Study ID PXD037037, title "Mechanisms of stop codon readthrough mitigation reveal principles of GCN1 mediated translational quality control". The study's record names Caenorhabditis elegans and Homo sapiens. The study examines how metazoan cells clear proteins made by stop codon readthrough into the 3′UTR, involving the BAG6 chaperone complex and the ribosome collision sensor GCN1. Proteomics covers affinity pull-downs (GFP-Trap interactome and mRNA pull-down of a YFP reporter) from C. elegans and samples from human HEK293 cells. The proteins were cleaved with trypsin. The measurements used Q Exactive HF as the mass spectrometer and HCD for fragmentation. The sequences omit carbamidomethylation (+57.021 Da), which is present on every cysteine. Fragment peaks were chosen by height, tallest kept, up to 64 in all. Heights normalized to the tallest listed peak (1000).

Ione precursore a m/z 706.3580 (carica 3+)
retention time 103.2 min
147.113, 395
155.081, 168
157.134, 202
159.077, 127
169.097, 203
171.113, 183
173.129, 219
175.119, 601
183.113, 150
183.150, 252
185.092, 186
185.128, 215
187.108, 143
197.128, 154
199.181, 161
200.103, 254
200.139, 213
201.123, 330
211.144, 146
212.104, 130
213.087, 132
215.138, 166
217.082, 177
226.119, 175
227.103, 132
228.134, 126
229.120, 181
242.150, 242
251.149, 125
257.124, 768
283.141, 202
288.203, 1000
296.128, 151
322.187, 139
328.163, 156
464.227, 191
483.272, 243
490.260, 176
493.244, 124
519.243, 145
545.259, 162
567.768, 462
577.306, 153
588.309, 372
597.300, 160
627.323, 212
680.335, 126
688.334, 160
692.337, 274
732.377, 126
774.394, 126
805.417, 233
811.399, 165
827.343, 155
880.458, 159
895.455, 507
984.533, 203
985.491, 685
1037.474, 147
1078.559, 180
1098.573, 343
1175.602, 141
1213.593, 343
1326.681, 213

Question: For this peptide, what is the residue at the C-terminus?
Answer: The residue is arginine (R).

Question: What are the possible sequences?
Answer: GAQAPAGTHLDLPNFHSDLR [0.99]

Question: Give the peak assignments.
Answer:
  175.119 y1
  226.119 internal PAG
  257.124 b3
  288.203 y2
  328.163 b4
  464.227 internal PAGTH
  490.260 y4
  493.244 y8 2+
  577.306 internal PAGTHL
  627.323 y5
  732.377 y12 2+
  774.394 y6
  811.399 y14 2+
  895.455 y16 2+
  985.491 y8
  1098.573 y9
  1213.593 y10
  1326.681 y11

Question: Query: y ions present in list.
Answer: y1, y2, y4, y5, y6, y8, y9, y10, y11, y12, y14 and y16.